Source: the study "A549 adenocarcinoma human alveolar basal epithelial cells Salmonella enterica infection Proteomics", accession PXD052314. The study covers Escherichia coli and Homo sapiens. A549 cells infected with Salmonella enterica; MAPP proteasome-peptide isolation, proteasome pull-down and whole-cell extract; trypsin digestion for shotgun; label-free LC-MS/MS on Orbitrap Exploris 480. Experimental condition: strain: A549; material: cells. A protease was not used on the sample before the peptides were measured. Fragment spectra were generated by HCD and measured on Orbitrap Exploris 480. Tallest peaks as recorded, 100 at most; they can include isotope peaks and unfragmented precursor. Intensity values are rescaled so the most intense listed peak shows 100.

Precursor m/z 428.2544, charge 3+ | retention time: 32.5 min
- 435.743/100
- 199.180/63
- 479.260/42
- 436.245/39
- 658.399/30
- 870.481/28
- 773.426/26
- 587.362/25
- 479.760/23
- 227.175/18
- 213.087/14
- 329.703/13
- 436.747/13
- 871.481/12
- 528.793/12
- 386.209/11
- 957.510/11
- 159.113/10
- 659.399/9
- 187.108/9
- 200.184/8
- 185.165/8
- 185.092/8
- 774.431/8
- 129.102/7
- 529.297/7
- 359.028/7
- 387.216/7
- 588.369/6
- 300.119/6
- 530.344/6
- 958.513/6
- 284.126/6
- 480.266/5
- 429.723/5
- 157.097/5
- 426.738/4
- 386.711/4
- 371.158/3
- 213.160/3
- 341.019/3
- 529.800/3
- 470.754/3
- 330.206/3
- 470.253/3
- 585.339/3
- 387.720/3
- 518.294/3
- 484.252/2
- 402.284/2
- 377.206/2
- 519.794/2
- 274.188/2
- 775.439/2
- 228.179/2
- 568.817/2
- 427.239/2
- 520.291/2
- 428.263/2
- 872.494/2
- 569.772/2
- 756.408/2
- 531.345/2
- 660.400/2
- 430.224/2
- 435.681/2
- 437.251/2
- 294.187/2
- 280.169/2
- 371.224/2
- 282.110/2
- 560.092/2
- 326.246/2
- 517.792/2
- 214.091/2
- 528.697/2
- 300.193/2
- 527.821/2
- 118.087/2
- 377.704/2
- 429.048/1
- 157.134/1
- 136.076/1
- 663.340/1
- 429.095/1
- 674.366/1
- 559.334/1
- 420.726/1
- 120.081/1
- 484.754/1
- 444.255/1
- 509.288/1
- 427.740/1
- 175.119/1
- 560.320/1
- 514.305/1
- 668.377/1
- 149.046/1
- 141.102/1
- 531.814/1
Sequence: IIVSPDAGGAKRV
Confidence: almost certain, 99%
Other possibilities: none found
Modifications: none | Chemical formula: C56H99N17O17 | Theoretical neutral mass: 1281.7405 Da | Bond coverage: 11 of 12 | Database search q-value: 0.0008 | Residues whose order the peaks leave open: G9-A10
Ion assignments: y(1) = 118.09; int(SP-CO) = 157.10; int(VS-CO) = 159.11; int(SP) = 185.09; int(IV-CO) = 185.17; int(VS) = 187.11; a(2) = 199.18; a(2)+i = 200.18; int(PD) = 213.09; int(IV) = 213.16; int(PD)+i = 214.09; b(2) = 227.18; b(2)+i = 228.18; y(2) = 274.19; int(SPD-H2O) = 282.11; int(PDA) = 284.13; y(6)²⁺ = 294.19; int(SPD) = 300.12; int(IVS) = 300.19; b(3) = 326.25; y(7)²⁺ = 329.70; y(7)²⁺+i = 330.21; int(SPDA) = 371.16; y(3) = 402.28; y(9)²⁺ = 435.74; y(9)²⁺+i = 436.25; y(9)²⁺+2i = 436.75; y(9)²⁺+3i = 437.25; y(10)-H2O²⁺ = 470.25; y(10)-H2O²⁺+i = 470.75; y(10)²⁺ = 479.26; y(10)²⁺+i = 479.76; y(10)²⁺+2i = 480.27; y(11)-H2O²⁺ = 519.79; y(11)-H2O²⁺+i = 520.29; y(11)²⁺ = 528.79; y(11)²⁺+i = 529.30; y(11)²⁺+2i = 529.80; y(5) = 530.34; y(5)+i = 531.35; y(12)²⁺ = 585.34; y(6) = 587.36; y(6)+i = 588.37; y(7) = 658.40; y(7)+i = 659.40; y(7)+2i = 660.40; y(8)-NH3 = 756.41; y(8) = 773.43; y(8)+i = 774.43; y(8)+2i = 775.44; y(9) = 870.48; y(9)+i = 871.48; y(10) = 957.51; y(10)+i = 958.51